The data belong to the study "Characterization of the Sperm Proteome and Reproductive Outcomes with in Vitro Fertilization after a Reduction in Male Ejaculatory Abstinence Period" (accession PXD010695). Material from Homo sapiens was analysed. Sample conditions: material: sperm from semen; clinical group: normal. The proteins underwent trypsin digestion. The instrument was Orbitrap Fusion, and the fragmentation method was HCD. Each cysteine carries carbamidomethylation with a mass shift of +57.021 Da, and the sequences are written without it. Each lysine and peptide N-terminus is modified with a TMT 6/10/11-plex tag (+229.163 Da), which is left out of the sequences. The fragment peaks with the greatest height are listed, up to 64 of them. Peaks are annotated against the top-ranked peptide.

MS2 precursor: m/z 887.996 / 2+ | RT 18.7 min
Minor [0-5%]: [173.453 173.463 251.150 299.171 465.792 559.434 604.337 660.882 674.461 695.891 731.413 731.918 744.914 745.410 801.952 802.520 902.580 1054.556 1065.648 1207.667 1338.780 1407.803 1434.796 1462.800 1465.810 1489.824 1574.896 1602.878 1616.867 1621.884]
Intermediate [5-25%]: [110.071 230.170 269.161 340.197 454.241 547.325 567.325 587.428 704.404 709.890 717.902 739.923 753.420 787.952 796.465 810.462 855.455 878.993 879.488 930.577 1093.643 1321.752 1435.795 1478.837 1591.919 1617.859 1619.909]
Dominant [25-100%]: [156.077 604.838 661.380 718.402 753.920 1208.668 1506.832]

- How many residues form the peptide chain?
  11 residues.

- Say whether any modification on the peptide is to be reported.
  No, there is none to report.

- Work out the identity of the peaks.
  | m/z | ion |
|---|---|
| 156.077 | y1 +H |
| 269.161 | y2 +L |
| 340.197 | y3 +A |
| 454.241 | y4 +N |
| 567.325 | y5 +L |
| 587.428 | b1 +K |
| 674.461 | b2 +S |
| 802.520 | b3 +Q |
| 930.577 | b4 +Q |
| 1093.643 | b5 +Y |
| 547.325 | b5(2+) |
| 1208.668 | b6 +D |
| 604.838 | b6(2+) |
| 1321.752 | b7 +L |
| 661.380 | b7(2+) |
| 1435.795 | b8 +N |
| 718.402 | b8(2+) |
| 1506.832 | b9 +A |
| 753.920 | b9(2+) |
| 1619.909 | b10 +L |
| 810.462 | b10(2+) |
| 251.150 | y2-H2O |
| 709.890 | b8-NH3(2+) |
| 744.914 | b9-H2O(2+) |
| 745.410 | b9-NH3(2+) |
| 1602.878 | b10-NH3 |
| 801.952 | b10-NH3(2+) |
| 559.434 | a1 |
| 902.580 | a4 |
| 1065.648 | a5 |
| 1407.803 | a8 |
| 1478.837 | a9 |
| 1591.919 | a10 |
| 878.993 | precursor-H2O(2+) |
| 879.488 | precursor-NH3(2+) |
| 299.171 | int. LNA |
| 110.071 | imm(H) |
| 230.170 | cleaved tag |

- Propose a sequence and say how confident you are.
  KSQQYDLNALH
How sure: confident

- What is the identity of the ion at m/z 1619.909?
  The ion b10 gives the peak at m/z 1619.909; it corresponds to the first 10 residues (KSQQYDLNAL), charge 1+.